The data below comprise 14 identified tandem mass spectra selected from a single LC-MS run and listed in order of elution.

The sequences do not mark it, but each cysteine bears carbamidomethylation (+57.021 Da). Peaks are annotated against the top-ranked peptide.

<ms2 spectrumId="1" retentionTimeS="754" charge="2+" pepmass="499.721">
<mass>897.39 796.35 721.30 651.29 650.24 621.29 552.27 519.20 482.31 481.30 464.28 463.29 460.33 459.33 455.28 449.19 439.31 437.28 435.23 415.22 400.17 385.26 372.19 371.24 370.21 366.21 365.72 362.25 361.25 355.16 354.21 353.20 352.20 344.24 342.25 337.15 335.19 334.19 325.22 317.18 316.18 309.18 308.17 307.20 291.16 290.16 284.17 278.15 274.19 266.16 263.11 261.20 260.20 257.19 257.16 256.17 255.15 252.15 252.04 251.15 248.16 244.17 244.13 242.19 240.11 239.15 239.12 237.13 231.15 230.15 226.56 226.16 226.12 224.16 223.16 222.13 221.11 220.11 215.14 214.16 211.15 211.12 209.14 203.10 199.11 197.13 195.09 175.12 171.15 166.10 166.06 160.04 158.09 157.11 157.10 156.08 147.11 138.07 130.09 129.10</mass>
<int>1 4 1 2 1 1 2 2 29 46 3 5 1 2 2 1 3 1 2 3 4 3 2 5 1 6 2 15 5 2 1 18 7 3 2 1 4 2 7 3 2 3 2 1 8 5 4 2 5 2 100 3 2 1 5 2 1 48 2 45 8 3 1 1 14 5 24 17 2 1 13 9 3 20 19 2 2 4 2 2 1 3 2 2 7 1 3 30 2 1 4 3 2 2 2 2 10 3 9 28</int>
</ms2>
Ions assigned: 129.10 is y1-H2O+ | 130.09 is y1-NH3+ | 147.11 is y1+ | 203.10 is b2+ | 278.15 is y2+ | 415.22 is y3+ | 449.19 is y7++ | 552.27 is y4+ | 721.30 is b6+ | 796.35 is y6+ | 897.39 is y7+
Proposed peptides:
  TTDEHHMK (90%)

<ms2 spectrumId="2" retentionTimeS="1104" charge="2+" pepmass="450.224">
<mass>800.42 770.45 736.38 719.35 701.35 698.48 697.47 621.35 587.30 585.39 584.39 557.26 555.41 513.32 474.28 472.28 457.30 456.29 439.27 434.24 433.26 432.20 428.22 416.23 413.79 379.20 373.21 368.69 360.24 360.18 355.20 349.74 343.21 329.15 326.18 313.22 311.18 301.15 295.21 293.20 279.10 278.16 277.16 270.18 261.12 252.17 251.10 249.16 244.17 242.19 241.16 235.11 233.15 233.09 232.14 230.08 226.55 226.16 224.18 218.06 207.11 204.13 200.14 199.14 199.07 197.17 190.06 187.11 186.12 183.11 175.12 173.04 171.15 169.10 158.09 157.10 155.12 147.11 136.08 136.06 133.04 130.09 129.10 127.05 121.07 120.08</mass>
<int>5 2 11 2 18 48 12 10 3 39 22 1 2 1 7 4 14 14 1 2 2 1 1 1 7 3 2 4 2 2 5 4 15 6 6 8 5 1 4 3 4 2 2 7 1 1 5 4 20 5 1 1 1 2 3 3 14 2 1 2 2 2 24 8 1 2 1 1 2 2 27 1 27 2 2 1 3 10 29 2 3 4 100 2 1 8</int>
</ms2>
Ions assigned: 120.08 is immonium F | 136.08 is immonium Y | 158.09 is y1-NH3+ | 175.12 is y1+ | 232.14 is y2+ | 251.10 is a2+ | 279.10 is b2+ | 311.18 is y5++ | 343.21 is y3-NH3+ | 360.18 is y6-NH3++ | 360.24 is y3+ | 368.69 is y6++ | 474.28 is y4+ | 621.35 is y5+ | 719.35 is y6-NH3+ | 736.38 is y6+
Proposed peptides:
  YDFNKGR (99%)
Probably mixed in: VVNDVEPK, 2+, precursor 450.25. Ions: 147.11 is y1+ | 199.14 is b2+ | 244.17 is y2+ | 428.22 is b4+ | 472.28 is y4+ | 587.30 is y5+ | 701.35 is y6+

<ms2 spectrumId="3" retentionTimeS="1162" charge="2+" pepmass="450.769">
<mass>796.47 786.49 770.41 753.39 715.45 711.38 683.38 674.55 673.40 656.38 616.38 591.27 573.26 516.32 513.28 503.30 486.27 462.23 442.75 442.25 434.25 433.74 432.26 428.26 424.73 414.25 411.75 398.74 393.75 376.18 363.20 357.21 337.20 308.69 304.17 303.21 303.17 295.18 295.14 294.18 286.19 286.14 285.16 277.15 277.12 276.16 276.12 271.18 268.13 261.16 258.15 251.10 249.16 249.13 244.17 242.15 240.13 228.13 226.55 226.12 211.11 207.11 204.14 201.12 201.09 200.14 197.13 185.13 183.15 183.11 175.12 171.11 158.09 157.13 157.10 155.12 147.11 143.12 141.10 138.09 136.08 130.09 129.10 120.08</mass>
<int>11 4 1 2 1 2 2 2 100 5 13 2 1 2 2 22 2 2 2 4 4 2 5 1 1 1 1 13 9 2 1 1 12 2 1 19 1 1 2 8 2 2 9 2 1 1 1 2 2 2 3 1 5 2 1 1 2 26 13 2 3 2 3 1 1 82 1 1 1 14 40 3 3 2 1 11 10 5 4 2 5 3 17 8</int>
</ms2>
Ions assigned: 143.12 is LG-CO internal | 157.13 is LA-CO internal | 158.09 is y1-NH3+ | 171.11 is LG internal | 175.12 is y1+ | 185.13 is LA internal | 200.14 is a2+ | 201.09 is AE internal | 211.11 is b2-NH3+ | 228.13 is b2+ | 240.13 is EK-H2O internal | 242.15 is GLA internal | 258.15 is EK internal | 268.13 is b3-NH3+ | 285.16 is b3+ | 286.19 is y2-NH3+ | 303.21 is y2+ | 308.69 is y5++ | 337.20 is y6++ | 393.75 is y7++ | 414.25 is y3-H2O+ | 432.26 is y3+ | 442.25 is prec-NH3++ | 486.27 is y4-NH3+ | 503.30 is y4+ | 616.38 is y5+ | 656.38 is y6-NH3+ | 673.40 is y6+ | 786.49 is y7+
Proposed peptides:
  NLGLAEKR (99%)

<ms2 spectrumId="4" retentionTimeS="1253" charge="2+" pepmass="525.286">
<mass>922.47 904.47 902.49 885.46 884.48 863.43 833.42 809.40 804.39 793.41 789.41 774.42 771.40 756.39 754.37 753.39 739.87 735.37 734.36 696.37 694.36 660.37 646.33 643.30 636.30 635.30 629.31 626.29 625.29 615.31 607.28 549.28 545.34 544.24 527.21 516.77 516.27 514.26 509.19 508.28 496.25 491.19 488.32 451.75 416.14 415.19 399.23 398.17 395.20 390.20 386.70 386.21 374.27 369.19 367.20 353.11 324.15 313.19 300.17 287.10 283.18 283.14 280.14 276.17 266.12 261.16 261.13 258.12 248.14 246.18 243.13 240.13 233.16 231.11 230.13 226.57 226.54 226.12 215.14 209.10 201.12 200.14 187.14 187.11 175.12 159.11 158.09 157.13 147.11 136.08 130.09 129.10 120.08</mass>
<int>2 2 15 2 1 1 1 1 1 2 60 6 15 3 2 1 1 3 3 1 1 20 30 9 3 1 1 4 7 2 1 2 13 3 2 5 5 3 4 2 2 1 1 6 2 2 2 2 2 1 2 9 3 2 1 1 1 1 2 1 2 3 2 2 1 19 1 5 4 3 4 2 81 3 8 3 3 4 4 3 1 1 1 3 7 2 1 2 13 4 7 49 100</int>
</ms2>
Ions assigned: 120.08 is immonium F | 129.10 is y1-H2O+ | 130.09 is y1-NH3+ | 147.11 is y1+ | 215.14 is LE-CO internal | 233.16 is a2+ | 243.13 is LE internal | 246.18 is y2+ | 261.16 is b2+ | 287.10 is DGN internal | 300.17 is GNK internal | 374.27 is y3+ | 390.20 is b3+ | 399.23 is GNKV internal | 415.19 is DGNK internal | 416.14 is EDGN internal | 451.75 is y8++ | 488.32 is y4+ | 516.27 is prec-H2O++ | 516.77 is prec-NH3++ | 544.24 is b5-H2O+ | 545.34 is y5+ | 660.37 is y6+ | 771.40 is y7-H2O+ | 789.41 is y7+ | 804.39 is b7+ | 884.48 is y8-H2O+ | 902.49 is y8+
Proposed peptides:
  FLEDGNKVK (99%)

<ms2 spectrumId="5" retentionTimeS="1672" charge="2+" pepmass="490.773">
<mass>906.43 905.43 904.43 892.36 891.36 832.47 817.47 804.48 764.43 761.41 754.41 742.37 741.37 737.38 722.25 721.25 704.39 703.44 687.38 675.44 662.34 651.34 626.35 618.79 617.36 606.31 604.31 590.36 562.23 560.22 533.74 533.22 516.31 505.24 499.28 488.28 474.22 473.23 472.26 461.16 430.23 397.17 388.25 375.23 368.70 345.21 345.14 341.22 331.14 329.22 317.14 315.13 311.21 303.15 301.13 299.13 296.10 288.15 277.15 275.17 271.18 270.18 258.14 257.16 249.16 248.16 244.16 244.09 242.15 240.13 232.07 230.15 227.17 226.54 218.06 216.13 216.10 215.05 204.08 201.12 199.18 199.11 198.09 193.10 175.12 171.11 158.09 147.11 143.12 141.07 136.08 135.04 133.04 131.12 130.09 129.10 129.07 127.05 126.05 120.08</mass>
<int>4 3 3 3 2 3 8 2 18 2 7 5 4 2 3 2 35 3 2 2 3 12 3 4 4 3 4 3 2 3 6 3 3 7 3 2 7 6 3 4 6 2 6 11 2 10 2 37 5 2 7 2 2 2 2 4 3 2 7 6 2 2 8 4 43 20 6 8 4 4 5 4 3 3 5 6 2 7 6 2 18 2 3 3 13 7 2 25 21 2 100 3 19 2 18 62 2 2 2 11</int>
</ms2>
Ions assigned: 129.10 is y1-H2O+ | 130.09 is y1-NH3+ | 136.08 is immonium Y | 147.11 is y1+ | 249.16 is a2+ | 257.16 is y2-H2O+ | 258.14 is y2-NH3+ | 275.17 is y2+ | 277.15 is b2+ | 299.13 is STQ-H2O internal | 317.14 is STQ internal | 388.25 is y3+ | 430.23 is LSTQ internal | 499.28 is y4-NH3+ | 516.31 is y4+ | 617.36 is y5+ | 704.39 is y6+ | 817.47 is y7+
Proposed peptides:
  YLSTQLQK (99%)
Probably mixed in: ACGICYHVCPTK, 3+, precursor 489.22. Ions: 232.07 is b2+ | 248.16 is y2+ | 345.21 is y3+ | 505.24 is y4+ | 604.31 is y5+ | 741.37 is y6+ | 904.43 is y7+

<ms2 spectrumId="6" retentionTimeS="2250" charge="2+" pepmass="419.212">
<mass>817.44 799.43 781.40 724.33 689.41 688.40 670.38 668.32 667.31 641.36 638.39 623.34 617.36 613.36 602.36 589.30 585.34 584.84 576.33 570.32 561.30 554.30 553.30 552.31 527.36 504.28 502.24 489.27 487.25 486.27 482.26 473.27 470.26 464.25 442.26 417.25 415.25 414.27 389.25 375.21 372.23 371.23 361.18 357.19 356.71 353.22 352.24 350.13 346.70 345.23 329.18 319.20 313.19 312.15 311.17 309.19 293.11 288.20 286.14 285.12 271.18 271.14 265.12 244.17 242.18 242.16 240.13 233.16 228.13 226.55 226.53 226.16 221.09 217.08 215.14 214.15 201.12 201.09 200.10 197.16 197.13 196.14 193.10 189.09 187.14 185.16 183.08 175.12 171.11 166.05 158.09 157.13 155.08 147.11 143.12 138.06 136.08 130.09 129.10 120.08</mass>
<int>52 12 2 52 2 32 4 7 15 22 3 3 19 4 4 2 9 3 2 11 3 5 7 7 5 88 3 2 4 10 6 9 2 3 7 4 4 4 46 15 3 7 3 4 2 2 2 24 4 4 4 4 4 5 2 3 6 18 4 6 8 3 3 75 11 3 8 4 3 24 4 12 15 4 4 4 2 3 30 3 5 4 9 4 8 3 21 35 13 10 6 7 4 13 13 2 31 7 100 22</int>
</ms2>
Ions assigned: 129.10 is y1-H2O+ | 130.09 is y1-NH3+ | 136.08 is immonium Y | 143.12 is a2+ | 147.11 is y1+ | 171.11 is b2+ | 226.16 is y2-H2O+ | 244.17 is y2+ | 350.13 is GYE internal | 357.19 is y3-H2O+ | 375.21 is y3+ | 667.31 is y5+ | 724.33 is y6+
Proposed peptides:
  LGYEMPK (95%)
Probably mixed in: AQLKEAIDTIR, 3+, precursor 419.91. Ions: 175.12 is y1+ | 200.10 is b2+ | 288.20 is y2+ | 313.19 is b3+ | 389.25 is y3+ | 504.28 is y4+ | 570.32 is b5+ | 617.36 is y5+ | 641.36 is b6+ | 688.40 is y6+ | 817.44 is y7+

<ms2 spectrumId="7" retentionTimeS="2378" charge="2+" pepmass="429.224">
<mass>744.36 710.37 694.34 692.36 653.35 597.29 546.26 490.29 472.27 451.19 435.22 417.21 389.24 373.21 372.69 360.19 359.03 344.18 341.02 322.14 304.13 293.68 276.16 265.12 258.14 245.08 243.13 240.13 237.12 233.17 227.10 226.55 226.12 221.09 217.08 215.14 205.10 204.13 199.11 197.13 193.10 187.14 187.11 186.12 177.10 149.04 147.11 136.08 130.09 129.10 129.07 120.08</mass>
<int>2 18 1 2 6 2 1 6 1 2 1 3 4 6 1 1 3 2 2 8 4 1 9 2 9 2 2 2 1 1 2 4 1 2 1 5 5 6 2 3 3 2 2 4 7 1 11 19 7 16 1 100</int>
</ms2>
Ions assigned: 120.08 is immonium F | 129.10 is y1-H2O+ | 130.09 is y1-NH3+ | 136.08 is immonium Y | 147.11 is y1+ | 177.10 is a2+ | 187.14 is TI-CO internal | 193.10 is GY-CO internal | 197.13 is TI-H2O internal | 205.10 is b2+ | 215.14 is TI internal | 221.09 is GY internal | 237.12 is YT-CO internal | 243.13 is IE internal | 258.14 is y2-H2O+ | 265.12 is YT internal | 276.16 is y2+ | 304.13 is GYT-H2O internal | 322.14 is GYT internal | 344.18 is TIE internal | 389.24 is y3+ | 435.22 is GYTI internal | 451.19 is b4-H2O+ | 490.29 is y4+ | 653.35 is y5+ | 692.36 is y6-H2O+ | 710.37 is y6+
Proposed peptides:
  FGYTIEK (99%)

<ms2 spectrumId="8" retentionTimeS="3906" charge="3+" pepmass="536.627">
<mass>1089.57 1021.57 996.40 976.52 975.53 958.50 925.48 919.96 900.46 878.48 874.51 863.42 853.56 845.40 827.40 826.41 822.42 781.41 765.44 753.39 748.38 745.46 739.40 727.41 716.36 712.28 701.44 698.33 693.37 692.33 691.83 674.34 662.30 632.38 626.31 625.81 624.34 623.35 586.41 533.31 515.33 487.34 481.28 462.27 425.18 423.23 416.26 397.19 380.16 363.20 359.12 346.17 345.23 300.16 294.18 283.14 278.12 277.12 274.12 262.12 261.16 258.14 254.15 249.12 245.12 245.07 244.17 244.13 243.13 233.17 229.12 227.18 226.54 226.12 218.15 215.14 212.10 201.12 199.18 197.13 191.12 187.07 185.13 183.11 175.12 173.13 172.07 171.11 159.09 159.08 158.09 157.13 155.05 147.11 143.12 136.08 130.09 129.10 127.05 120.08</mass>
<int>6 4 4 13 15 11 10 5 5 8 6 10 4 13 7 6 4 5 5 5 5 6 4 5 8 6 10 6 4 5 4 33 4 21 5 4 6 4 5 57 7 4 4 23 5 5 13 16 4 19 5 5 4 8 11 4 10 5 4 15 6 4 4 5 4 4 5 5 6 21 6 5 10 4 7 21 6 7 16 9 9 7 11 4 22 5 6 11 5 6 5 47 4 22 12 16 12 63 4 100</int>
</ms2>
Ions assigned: 120.08 is immonium F | 158.09 is y1-NH3+ | 175.12 is y1+ | 215.14 is a2+ | 243.13 is b2+ | 245.12 is y2-NH3+ | 346.17 is y3-NH3+ | 363.20 is y3+ | 462.27 is y4+ | 533.31 is y5+ | 623.35 is b11++ | 624.34 is y11-NH3++ | 632.38 is y6+ | 716.36 is b6-H2O+ | 745.46 is y7+ | 845.40 is b7-H2O+ | 863.42 is b7+ | 874.51 is y8+ | 958.50 is b8-H2O+ | 976.52 is b8+ | 1021.57 is y9+
Proposed peptides:
  ELTDKFEIVAVTSR (99%)

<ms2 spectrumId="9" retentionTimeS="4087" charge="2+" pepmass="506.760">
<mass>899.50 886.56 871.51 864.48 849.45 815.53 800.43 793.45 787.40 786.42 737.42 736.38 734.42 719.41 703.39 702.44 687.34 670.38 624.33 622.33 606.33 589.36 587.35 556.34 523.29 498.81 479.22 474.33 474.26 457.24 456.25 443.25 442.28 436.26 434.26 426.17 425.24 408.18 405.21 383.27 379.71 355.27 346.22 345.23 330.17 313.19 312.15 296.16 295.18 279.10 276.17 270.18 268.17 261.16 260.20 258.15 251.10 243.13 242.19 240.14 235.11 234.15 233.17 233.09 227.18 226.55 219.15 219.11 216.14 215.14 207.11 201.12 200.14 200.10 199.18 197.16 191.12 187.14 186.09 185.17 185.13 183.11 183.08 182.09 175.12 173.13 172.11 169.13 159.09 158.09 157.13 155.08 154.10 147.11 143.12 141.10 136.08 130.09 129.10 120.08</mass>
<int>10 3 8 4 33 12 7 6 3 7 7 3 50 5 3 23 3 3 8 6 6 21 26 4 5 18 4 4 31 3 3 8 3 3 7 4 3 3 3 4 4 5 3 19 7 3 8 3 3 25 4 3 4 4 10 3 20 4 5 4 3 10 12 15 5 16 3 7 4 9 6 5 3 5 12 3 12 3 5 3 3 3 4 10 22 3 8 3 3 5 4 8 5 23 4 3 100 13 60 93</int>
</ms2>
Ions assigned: 120.08 is immonium F | 136.08 is immonium Y | 158.09 is y1-NH3+ | 175.12 is y1+ | 215.14 is IE-CO internal | 233.17 is FI-CO internal | 243.13 is IE internal | 251.10 is a2+ | 261.16 is FI internal | 279.10 is b2+ | 345.23 is y3+ | 426.17 is b3+ | 456.25 is y4-H2O+ | 457.24 is y4-NH3+ | 474.26 is y4+ | 587.35 is y5+ | 734.42 is y6+ | 849.45 is y7+
Proposed peptides:
  YDFIEGIR (99%)

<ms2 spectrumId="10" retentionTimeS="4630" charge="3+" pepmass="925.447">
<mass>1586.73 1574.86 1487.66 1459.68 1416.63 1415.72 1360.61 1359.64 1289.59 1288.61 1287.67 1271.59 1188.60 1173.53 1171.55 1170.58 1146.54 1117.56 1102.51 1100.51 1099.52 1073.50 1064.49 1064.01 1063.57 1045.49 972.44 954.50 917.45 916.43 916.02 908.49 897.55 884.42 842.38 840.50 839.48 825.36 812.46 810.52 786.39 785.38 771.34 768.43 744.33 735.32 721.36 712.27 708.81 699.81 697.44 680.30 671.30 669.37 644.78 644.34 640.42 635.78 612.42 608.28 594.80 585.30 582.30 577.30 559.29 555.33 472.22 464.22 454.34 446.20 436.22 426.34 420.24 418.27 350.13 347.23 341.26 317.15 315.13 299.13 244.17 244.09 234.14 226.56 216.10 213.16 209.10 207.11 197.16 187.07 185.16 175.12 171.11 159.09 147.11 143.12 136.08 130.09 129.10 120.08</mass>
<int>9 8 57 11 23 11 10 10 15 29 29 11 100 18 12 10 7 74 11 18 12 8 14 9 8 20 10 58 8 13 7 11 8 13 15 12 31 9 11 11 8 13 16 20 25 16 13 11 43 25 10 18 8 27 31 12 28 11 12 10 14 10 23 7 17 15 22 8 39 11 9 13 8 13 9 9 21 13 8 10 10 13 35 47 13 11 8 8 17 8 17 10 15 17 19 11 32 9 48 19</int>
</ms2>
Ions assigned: 120.08 is immonium F | 129.10 is y1-H2O+ | 130.09 is y1-NH3+ | 136.08 is immonium Y | 143.12 is AV-CO internal | 147.11 is y1+ | 171.11 is AV internal | 187.07 is EG internal | 209.10 is AH internal | 216.10 is b3+ | 234.14 is y2+ | 244.09 is GAD internal | 299.13 is b4-H2O+ | 315.13 is GADA internal | 317.15 is b4+ | 347.23 is y3+ | 350.13 is AYD internal | 418.27 is y4+ | 420.24 is y8++ | 446.20 is b5-H2O+ | 464.22 is b5+ | 555.33 is y5+ | 559.29 is y10++ | 577.30 is b6+ | 594.80 is y11++ | 635.78 is b13-H2O++ | 644.34 is y12++ | 644.78 is b13++ | 669.37 is y6+ | 671.30 is b14-H2O++ | 680.30 is b14++ | 699.81 is b15-H2O++ | 708.81 is b15++ | 735.32 is b16-H2O++ | 744.33 is b16++ | 768.43 is y7+ | 785.38 is b8+ | 839.48 is y8+ | 916.43 is b9+ | 954.50 is y9+ | 1045.49 is b10+ | 1064.01 is y21++ | 1099.52 is y22++ | 1102.51 is b11+ | 1117.56 is y10+ | 1170.58 is y11-H2O+ | 1173.53 is b12+ | 1188.60 is y11+ | 1271.59 is y25-NH3++ | 1287.67 is y12+ | 1415.72 is y14+ | 1416.63 is b15+ | 1487.66 is b16+ | 1586.73 is b17+
Proposed peptides:
  SGATFIAHMEGADAGAVAYDAVNHAISK (99%)

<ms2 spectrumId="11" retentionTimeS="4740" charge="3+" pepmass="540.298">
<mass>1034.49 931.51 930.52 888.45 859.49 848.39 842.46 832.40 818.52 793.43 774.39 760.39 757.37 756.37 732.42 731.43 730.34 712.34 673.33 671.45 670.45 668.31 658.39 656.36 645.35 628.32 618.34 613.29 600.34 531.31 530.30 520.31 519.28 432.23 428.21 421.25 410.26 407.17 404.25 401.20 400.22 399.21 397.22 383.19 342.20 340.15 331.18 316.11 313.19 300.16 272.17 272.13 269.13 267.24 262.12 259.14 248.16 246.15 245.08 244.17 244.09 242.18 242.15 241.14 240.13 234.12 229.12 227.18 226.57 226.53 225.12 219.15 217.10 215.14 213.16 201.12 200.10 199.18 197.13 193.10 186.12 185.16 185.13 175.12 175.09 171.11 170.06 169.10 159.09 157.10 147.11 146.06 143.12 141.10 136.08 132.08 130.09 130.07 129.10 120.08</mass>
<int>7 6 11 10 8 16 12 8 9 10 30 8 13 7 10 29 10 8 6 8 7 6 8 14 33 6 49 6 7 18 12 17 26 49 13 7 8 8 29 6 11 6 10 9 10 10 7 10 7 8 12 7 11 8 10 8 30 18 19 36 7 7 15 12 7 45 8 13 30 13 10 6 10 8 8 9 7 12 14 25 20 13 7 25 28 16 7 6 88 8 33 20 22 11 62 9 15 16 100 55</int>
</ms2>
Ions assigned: 120.08 is immonium F | 129.10 is y1-H2O+ | 130.09 is y1-NH3+ | 147.11 is y1+ | 234.12 is a2+ | 248.16 is y2+ | 262.12 is b2+ | 313.19 is IAQ internal | 404.25 is y4+ | 519.28 is y5+ | 600.34 is y6-H2O+ | 618.34 is y6+ | 628.32 is b12-NH3++ | 731.43 is y7+ | 760.39 is b7+ | 842.46 is y8-NH3+ | 859.49 is y8+ | 888.45 is b8+ | 930.52 is y9+
Proposed peptides:
  NFGKEIAQIVDGVTK (99%)

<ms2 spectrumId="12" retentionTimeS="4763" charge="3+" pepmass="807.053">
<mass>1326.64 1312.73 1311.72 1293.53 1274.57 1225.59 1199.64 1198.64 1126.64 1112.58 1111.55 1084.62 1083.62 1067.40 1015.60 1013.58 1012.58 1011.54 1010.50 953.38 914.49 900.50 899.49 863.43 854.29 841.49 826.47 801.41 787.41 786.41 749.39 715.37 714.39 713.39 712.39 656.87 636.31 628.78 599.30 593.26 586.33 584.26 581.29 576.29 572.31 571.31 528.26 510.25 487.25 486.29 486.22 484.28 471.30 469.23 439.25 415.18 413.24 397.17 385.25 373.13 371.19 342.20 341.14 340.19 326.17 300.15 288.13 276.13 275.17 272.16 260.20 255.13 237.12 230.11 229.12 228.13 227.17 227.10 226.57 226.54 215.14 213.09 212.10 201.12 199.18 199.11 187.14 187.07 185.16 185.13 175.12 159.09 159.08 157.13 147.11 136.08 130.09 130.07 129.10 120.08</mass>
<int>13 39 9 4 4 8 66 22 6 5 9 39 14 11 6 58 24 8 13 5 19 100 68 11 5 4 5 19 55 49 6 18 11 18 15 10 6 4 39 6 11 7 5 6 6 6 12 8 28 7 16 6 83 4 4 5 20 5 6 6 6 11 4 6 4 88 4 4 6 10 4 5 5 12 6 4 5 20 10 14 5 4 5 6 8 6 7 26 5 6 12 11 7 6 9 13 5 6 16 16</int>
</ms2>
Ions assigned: 129.10 is y1-H2O+ | 130.09 is y1-NH3+ | 136.08 is immonium Y | 147.11 is y1+ | 201.12 is y2-NH3+ | 237.12 is a2+ | 275.17 is y3+ | 469.23 is y5-H2O+ | 487.25 is y5+ | 714.39 is y7+ | 801.41 is y8+ | 854.29 is b7+ | 914.49 is y9+ | 953.38 is b8+ | 1013.58 is y10+ | 1067.40 is b9+ | 1126.64 is y11+
Proposed peptides:
  YTCEGQDVNPELVISNIPDGAK (90%)

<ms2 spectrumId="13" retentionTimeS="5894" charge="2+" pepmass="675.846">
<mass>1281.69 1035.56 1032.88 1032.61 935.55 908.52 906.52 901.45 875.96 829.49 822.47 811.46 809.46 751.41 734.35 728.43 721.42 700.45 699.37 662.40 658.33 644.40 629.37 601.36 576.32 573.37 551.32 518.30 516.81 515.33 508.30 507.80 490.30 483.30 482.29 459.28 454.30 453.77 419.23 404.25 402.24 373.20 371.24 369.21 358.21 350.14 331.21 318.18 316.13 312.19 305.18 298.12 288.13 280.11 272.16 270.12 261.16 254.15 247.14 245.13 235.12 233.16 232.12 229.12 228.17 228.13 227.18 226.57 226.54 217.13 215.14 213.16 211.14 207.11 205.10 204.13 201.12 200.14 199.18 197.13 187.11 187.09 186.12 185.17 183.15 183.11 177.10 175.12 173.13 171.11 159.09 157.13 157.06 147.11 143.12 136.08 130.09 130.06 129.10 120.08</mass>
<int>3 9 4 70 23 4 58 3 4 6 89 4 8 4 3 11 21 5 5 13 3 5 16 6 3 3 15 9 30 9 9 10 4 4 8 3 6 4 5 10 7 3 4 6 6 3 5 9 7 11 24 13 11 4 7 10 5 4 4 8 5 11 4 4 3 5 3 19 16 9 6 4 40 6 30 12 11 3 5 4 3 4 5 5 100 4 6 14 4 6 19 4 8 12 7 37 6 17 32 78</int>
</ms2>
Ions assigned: 120.08 is immonium F | 159.09 is immonium W | 175.12 is y1+ | 228.13 is AGV internal | 288.13 is a2+ | 298.12 is b2-H2O+ | 316.13 is b2+ | 331.21 is y3+ | 402.24 is y4+ | 453.77 is y8++ | 515.33 is y5+ | 576.32 is PFFLA internal | 662.40 is y6+ | 809.46 is y7+ | 906.52 is y8+ | 1035.56 is y9+
Proposed peptides:
  EWEPFFLAGVR (99%)
Probably mixed in: FGIPITGLFVTGK, 2+, precursor 675.40. Ions: 147.11 is y1+ | 204.13 is y2+ | 205.10 is b2+ | 305.18 is y3+ | 318.18 is b3+ | 404.25 is y4+ | 551.32 is y5+ | 629.37 is b6+ | 721.42 is y7+ | 822.47 is y8+ | 935.55 is y9+ | 1032.61 is y10+

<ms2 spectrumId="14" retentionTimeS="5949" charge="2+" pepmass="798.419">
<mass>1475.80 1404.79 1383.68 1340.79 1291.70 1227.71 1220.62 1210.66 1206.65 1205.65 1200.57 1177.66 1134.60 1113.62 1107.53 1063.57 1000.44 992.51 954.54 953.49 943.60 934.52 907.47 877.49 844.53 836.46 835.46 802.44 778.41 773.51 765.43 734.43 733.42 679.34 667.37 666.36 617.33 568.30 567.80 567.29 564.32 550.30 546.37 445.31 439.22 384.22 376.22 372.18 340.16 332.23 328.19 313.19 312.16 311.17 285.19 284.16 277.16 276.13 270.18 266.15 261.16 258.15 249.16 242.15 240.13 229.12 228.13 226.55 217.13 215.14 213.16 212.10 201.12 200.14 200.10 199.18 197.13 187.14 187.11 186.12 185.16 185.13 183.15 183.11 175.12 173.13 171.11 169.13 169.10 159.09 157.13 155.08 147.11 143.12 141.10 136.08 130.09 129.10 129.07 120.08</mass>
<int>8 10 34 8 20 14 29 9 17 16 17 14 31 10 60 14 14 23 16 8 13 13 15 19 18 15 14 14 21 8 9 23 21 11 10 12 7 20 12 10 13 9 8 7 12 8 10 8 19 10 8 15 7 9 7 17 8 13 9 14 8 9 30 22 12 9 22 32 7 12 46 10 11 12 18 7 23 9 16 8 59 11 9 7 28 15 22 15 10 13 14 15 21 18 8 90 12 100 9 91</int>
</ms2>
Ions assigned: 120.08 is immonium F | 136.08 is immonium Y | 175.12 is y1+ | 185.16 is a2+ | 213.16 is b2+ | 376.22 is b3+ | 564.32 is y4+ | 679.34 is y5+ | 778.41 is y6+ | 877.49 is y7+ | 992.51 is y8+ | 1107.53 is y9+ | 1220.62 is y10+ | 1383.68 is y11+
Proposed peptides:
  LVYIDDVVDEFIR (99%)

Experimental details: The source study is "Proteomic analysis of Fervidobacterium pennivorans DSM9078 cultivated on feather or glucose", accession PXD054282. Sample origin: Fervidobacterium pennivorans DSM 9078. The study asks which enzymes the thermophilic anaerobe Fervidobacterium pennivorans DSM 9078 uses to degrade chicken feather keratin. Cells were grown with feather or glucose as the sole carbon source, and both the cellular proteome and the exoproteome were analysed by label-free shotgun proteomics. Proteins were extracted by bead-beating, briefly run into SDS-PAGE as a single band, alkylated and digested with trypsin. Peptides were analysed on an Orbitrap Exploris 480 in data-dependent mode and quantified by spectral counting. Sample conditions: strain: DSM 9078; genome: CP003260. Peptides were produced with trypsin as the protease. Mass spectrometer: Orbitrap Exploris 480.